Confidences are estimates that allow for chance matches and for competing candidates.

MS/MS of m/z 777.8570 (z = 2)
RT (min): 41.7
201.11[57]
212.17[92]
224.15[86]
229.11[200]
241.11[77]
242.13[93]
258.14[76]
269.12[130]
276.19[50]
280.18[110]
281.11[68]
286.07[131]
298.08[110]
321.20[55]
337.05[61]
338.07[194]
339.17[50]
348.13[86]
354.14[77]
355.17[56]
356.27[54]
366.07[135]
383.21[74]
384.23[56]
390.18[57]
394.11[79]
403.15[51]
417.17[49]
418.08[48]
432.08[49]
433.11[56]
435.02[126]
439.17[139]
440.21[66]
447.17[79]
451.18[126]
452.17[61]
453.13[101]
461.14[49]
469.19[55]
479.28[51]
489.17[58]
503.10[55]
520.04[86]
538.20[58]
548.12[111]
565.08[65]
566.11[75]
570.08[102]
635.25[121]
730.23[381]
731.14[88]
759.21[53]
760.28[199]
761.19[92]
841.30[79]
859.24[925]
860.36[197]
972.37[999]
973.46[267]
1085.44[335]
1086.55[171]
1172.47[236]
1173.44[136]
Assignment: NGGGPSLIEC[Carbamidomethyl]MTYR (prob. 0.99)
Precursor mass error: +1.8 ppm
Matched intensity: 64%
Bond coverage: 10 of 13
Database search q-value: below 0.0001
Precursor neutral mass: 1553.699 Da
Marked peaks:
201.11[57] "a3"
212.17[92] "unassigned"
224.15[86] "unassigned"
229.11[200] "b3"
241.11[77] "unassigned"
242.13[93] "unassigned"
258.14[76] "a4"
269.12[130] "b4-17"
276.19[50] "unassigned"
280.18[110] "unassigned"
281.11[68] "unassigned"
286.07[131] "b4"
298.08[110] "unassigned"
321.20[55] "unassigned"
337.05[61] "unassigned"
338.07[194] "y2"
339.17[50] "unassigned"
348.13[86] "unassigned"
354.14[77] "unassigned"
355.17[56] "unassigned"
356.27[54] "unassigned"
366.07[135] "b5-17"
383.21[74] "b5"
384.23[56] "unassigned"
390.18[57] "unassigned"
394.11[79] "unassigned"
403.15[51] "unassigned"
417.17[49] "unassigned"
418.08[48] "unassigned"
432.08[49] "unassigned"
433.11[56] "unassigned"
435.02[126] "unassigned"
439.17[139] "y3"
440.21[66] "unassigned"
447.17[79] "unassigned"
451.18[126] "unassigned"
452.17[61] "unassigned"
453.13[101] "b6-17"
461.14[49] "unassigned"
469.19[55] "unassigned"
479.28[51] "unassigned"
489.17[58] "unassigned"
503.10[55] "unassigned"
520.04[86] "unassigned"
538.20[58] "unassigned"
548.12[111] "unassigned"
565.08[65] "unassigned"
566.11[75] "b7-17"
570.08[102] "y4"
635.25[121] "y10(2+)"
730.23[381] "y5"
731.14[88] "y5 13C"
759.21[53] "unassigned"
760.28[199] "unassigned"
761.19[92] "unassigned"
841.30[79] "y6-18"
859.24[925] "y6"
860.36[197] "y6 13C"
972.37[999] "y7"
973.46[267] "y7 13C"
1085.44[335] "y8"
1086.55[171] "y8 13C"
1172.47[236] "y9"
1173.44[136] "y9 13C"

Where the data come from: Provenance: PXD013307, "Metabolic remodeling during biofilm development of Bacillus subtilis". The sample derives from Bacillus subtilis subsp. subtilis NCIB 3610 = ATCC 6051 = DSM 10. Conditions of this sample: strain: NCIB 3610; material: pellicle biofilm cells; time: 32 h. Digestion protease: trypsin. Fragmentation technique: HCD. Fragment m/z values are accurate only to about 0.5.